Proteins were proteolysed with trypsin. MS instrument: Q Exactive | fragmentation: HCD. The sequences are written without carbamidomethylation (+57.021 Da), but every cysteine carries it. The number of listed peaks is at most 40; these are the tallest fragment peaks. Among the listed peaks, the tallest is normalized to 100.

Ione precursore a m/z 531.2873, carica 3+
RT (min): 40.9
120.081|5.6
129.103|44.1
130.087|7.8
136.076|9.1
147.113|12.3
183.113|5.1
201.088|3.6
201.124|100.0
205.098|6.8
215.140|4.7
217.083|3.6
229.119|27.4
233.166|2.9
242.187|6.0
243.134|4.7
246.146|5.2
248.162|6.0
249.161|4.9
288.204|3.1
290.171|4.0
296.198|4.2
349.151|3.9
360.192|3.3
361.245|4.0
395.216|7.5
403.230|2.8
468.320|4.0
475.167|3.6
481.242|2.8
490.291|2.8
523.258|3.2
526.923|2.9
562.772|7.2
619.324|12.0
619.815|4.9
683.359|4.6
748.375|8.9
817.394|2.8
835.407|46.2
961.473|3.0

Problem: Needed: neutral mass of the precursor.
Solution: 1590.840 Da, i.e. (m/z − 1.00728) × 3.

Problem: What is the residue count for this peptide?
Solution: A total of 15 residues.

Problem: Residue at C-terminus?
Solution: K, lysine.

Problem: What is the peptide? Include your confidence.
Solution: [Acetyl]-ALKIYGDGSNKNAAK
How sure: near certain, 99%

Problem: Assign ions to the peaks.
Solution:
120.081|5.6 unassigned
129.103|44.1 y1-H2O
130.087|7.8 y1-NH3
136.076|9.1 immonium Y
147.113|12.3 y1
183.113|5.1 unassigned
201.088|3.6 unassigned
201.124|100.0 y2-NH3
205.098|6.8 unassigned
215.140|4.7 unassigned
217.083|3.6 unassigned
229.119|27.4 unassigned
233.166|2.9 unassigned
242.187|6.0 int(LK)
243.134|4.7 unassigned
246.146|5.2 unassigned
248.162|6.0 unassigned
249.161|4.9 unassigned
288.204|3.1 unassigned
290.171|4.0 unassigned
296.198|4.2 unassigned
349.151|3.9 unassigned
360.192|3.3 unassigned
361.245|4.0 unassigned
395.216|7.5 y8^2
403.230|2.8 y4
468.320|4.0 b4
475.167|3.6 unassigned
481.242|2.8 y10^2
490.291|2.8 unassigned
523.258|3.2 unassigned
526.923|2.9 unassigned
562.772|7.2 y11^2
619.324|12.0 unassigned
619.815|4.9 unassigned
683.359|4.6 y13^2
748.375|8.9 unassigned
817.394|2.8 unassigned
835.407|46.2 unassigned
961.473|3.0 y10